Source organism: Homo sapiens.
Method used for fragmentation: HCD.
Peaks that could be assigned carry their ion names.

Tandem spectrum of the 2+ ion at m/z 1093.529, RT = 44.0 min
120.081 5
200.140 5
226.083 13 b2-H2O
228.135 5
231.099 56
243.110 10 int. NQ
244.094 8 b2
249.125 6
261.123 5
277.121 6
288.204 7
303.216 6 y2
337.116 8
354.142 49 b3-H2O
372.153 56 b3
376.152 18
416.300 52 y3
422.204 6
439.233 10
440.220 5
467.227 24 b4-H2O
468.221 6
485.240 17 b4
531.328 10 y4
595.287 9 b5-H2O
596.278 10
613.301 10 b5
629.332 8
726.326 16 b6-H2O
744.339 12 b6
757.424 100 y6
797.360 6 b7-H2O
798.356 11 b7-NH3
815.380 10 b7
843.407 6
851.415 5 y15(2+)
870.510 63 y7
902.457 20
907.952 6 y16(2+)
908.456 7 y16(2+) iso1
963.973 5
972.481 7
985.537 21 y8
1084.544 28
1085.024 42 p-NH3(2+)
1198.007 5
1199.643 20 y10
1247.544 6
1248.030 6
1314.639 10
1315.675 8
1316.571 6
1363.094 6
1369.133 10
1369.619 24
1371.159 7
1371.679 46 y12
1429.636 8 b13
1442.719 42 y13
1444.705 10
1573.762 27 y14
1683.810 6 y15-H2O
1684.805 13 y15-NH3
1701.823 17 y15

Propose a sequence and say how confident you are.
1. ENQIQMAGDDVDLPEDLRK (99%)

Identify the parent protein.
Complexin-4 (CPLX4, Q7Z7G2), residues 90 to 108.